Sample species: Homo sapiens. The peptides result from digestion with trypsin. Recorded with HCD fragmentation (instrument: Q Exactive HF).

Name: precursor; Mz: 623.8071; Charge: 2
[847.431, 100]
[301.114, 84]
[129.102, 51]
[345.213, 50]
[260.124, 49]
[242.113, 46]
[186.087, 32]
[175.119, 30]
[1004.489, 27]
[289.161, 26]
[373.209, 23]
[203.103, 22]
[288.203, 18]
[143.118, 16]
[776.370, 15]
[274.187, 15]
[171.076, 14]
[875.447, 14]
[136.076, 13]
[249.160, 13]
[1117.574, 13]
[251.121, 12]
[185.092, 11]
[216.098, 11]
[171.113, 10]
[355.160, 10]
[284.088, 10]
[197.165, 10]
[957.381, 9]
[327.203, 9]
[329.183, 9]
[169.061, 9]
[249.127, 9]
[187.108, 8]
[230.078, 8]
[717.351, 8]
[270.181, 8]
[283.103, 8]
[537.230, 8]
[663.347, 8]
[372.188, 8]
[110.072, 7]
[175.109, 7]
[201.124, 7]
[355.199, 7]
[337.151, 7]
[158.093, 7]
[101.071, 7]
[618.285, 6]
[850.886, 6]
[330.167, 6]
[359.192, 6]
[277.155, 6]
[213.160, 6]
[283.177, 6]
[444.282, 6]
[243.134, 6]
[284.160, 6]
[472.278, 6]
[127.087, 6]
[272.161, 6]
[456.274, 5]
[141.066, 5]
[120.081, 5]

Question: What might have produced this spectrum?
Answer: {"ANDVPSPYEVR": 0.99}

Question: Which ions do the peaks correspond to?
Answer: 175.119 y1; 274.187 y2; 663.347 y5; 847.431 y7; 186.087 b2; 301.114 b3; 169.061 b2-NH3; 283.103 b3-H2O; 284.088 b3-NH3; 158.093 a2; 284.160 int VPS; 136.076 Imm-Y

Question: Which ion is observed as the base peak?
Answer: For m/z 847.431, the assignment is y7: the last 7 residues (PSPYEVR), charge 1+.

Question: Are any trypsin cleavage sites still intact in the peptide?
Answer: It has none.

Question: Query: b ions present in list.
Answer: b2 and b3.

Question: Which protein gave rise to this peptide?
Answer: Protein disulfide-isomerase A3 (PDIA3, P30101), residues 438 to 448.